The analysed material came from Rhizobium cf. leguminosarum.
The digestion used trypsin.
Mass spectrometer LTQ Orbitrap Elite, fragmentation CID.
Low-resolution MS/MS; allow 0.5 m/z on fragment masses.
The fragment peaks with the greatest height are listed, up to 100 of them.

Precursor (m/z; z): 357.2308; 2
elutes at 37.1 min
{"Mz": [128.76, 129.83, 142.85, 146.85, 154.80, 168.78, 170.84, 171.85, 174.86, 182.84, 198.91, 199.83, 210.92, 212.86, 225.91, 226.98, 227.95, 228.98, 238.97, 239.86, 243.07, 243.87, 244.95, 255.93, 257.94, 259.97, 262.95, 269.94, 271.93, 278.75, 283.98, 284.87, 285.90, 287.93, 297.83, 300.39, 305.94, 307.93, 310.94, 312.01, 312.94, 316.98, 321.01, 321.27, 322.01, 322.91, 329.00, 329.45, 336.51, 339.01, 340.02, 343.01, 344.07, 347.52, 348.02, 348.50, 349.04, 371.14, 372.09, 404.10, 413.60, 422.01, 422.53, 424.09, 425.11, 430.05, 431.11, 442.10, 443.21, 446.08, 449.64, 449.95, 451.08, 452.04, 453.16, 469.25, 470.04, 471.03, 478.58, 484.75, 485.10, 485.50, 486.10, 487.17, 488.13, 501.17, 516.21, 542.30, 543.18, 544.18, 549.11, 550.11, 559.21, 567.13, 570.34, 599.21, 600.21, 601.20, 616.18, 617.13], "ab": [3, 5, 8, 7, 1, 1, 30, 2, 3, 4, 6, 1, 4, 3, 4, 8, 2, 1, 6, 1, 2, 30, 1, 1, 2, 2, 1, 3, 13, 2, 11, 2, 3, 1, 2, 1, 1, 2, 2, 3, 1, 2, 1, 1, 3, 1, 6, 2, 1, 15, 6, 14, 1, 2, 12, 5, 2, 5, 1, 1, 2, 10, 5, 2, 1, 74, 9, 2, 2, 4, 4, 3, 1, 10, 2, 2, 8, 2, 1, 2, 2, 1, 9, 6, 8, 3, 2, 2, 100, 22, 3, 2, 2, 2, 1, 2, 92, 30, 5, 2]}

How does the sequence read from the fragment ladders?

The precursor, m/z 357.2308 with charge state 2+, has neutral mass 712.447 Da.

In the y series, reading runs from the C-terminus and begins at water plus a proton (19.018):
y1 146.85: +127.83 = K/Q
y2 243.87: +97.02 = P
y3 343.01: +99.14 = V
y4 430.05: +87.04 = S
y5 543.18: +113.13 = L/I
y6 600.21: +57.03 = G
What remains between the final y ion and the whole peptide (MH+)? 113.24 = L/I

b series from the N-terminal end, starting value H+ (1.007):
b2 170.84: +169.83 = a gap that could be A + V, or G + L/I
b3 283.98: +113.14 = L/I
b? 470.04: +186.06 = a gap that could be W, or A + D, or E + G, or S + V
b? 567.13: +97.09 = P
Interval from the last b ion to the full peptide (MH+ less H2O): 128.31 = K/Q

The matched peptide is LGISVPK, calculated mass 712.448 Da. The mass differences alone cannot distinguish L from I or K from Q.

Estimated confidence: almost certain
Annotation:
- 142.85: a2
- 146.85: y1
- 170.84: b2
- 225.91: y2-H2O
- 226.98: y2-NH3
- 243.87: y2
- 271.93: y5 2+
- 283.98: b3
- 343.01: y3
- 348.02: parent-H2O 2+
- 430.05: y4
- 431.11: y4 13C
- 452.04: b5-H2O
- 453.16: b5-H2O 13C
- 470.04: b5
- 471.03: b5 13C
- 543.18: y5
- 544.18: y5 13C
- 549.11: b6-H2O
- 567.13: b6
- 600.21: y6
- 601.20: y6 13C